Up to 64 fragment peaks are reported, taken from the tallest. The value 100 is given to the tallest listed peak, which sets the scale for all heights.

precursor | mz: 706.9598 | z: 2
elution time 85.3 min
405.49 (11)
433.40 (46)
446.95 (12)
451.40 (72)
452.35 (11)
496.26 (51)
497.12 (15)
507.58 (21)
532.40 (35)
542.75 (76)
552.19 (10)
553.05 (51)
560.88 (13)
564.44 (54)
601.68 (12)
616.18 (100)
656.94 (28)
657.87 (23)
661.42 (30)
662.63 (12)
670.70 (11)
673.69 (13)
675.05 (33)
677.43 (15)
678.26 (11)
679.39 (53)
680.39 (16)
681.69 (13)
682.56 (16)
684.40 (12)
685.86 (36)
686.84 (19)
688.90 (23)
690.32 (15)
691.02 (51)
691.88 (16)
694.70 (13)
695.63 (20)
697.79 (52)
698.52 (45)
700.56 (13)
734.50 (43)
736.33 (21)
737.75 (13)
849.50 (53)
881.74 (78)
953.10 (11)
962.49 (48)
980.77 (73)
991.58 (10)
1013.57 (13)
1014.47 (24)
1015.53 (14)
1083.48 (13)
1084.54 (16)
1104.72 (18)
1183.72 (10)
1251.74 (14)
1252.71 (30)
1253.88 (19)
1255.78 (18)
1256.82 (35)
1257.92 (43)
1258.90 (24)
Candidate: [+304.2071]-QVFGILK[+304.2071]
Confidence: almost certain
Alternatives: none close
Chemical formula: C55[13C]14H115N11[15N]4O15; Precursor mass error: +0.2 ppm; Bonds covered: 6 of 6; Order not shown by the fragments: none
Fragment matches: 451.40 [y1]; 564.44 [y2]; 677.43 [y3]; 734.50 [y4]; 881.74 [y5]; 980.77 [y6]; 433.40 [b1]; 532.40 [b2]; 679.39 [b3]; 736.33 [b4]; 849.50 [b5]; 962.49 [b6]; 661.42 [b3-18]; 405.49 [a1]; 697.79 [prec-18^2]; 452.35 [y1+i]; 680.39 [b3+i]

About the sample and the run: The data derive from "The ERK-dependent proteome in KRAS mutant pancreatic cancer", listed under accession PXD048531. In terms of species, the sample is from Homo sapiens. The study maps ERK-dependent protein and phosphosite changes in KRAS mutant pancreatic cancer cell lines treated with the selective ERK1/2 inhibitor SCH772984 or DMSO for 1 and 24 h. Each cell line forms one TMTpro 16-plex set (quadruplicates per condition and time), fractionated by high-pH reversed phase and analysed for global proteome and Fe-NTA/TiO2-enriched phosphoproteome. Conditions of this sample: material: cultured cells; health: pancreatic ductal adenocarcinoma (KRAS mutant); extract: total peptides (global proteome); multiplexed conditions: SCH772984 1 uM vs vehicle (DMSO), 1 h and 24 h; fraction: 8. Protease for the digest: trypsin. For these measurements the instrument was Orbitrap Fusion Lumos and fragmentation was done by CID. Fragment tolerance: 0.5 m/z.